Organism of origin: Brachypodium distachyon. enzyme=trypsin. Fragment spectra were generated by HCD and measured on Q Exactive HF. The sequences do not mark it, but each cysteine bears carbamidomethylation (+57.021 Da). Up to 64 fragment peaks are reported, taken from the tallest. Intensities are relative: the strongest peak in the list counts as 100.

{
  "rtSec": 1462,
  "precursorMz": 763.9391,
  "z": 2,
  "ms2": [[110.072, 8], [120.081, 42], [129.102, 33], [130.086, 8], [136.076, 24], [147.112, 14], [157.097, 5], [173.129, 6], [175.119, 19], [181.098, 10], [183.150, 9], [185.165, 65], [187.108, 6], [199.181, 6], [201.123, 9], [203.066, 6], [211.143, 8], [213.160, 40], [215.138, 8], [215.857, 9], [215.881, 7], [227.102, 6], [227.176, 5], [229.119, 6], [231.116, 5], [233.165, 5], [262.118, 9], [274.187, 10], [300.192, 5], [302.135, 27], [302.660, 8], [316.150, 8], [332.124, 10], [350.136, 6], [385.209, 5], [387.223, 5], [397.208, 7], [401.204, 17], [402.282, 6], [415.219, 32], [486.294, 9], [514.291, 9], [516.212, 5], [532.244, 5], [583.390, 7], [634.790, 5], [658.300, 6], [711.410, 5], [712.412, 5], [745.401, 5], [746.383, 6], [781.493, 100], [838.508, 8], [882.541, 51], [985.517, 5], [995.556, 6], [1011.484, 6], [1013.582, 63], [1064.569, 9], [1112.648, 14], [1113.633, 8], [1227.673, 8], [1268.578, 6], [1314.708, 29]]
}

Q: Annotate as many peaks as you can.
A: internal IS-CO (173.13), y(1) (175.12), internal PL-CO (183.15), a(2) (185.17), internal IS (201.12), internal SD (203.07), internal PL (211.14), b(2) (213.16), internal VM (231.12), y(2) (274.19), b(3) (300.19), internal SDV (302.14), internal ISD (316.15), a(4) (387.22), b(4)-H2O (397.21), b(4) (415.22), a(5) (486.29), b(5) (514.29), y(5) (583.39), y(7) (781.49), y(8) (882.54), y(9) (1013.58), y(10) (1112.65), y(11) (1227.67), y(12) (1314.71)

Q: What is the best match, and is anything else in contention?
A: {"VISDVMTPTPLVVR": 0.99}

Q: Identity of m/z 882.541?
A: The signal at m/z 882.541 corresponds to y(8), namely the last 8 residues (TPTPLVVR), charge 1+.